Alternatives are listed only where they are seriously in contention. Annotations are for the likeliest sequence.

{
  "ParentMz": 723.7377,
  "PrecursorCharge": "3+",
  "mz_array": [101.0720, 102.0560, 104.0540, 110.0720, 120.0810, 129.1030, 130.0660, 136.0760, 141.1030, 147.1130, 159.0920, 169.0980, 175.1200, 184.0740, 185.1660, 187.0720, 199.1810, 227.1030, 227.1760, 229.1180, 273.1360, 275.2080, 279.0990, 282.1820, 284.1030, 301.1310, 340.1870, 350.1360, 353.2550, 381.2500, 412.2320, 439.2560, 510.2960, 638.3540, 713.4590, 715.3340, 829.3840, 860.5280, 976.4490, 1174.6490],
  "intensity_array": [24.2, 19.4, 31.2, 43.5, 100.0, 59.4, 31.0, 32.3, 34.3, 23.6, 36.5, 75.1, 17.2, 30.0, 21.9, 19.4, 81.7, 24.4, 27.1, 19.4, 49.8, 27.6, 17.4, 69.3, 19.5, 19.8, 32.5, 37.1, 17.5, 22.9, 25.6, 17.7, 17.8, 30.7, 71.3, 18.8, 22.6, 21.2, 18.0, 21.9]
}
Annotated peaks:
  120.0810 imm. F
  199.1810 a2
  713.4590 y6
  282.1820 int(LPA)
  129.1030 y1-H2O
  340.1870 int(PEL)
  104.0540 imm. M
  638.3540 int(PALVEQ)
  275.2080 y2
  227.1760 b2
  101.0720 imm. Q
  147.1130 y1
  381.2500 int(PALV)
  1174.6490 y10
  860.5280 y7
  102.0560 imm. E
  510.2960 int(PALVE)
  439.2560 int(PELV)
Matches:
#1 ILPALVEQMGEQFPELVKK, probability 0.90
Modifications: none
Error: -0.1 ppm
Cleavages seen: 6 of 18
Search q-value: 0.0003
Protein match: Alanine--tRNA ligase (ALA1, Q7SHP9)
Taxon: Neurospora crassa
Order not fixed by the main ion series: P3-M9, G10-Q12, P14-V17

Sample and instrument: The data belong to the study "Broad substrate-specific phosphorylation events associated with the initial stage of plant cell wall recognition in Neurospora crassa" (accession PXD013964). Organism: Neurospora crassa. Enzyme: trypsin. Spectra from Q Exactive.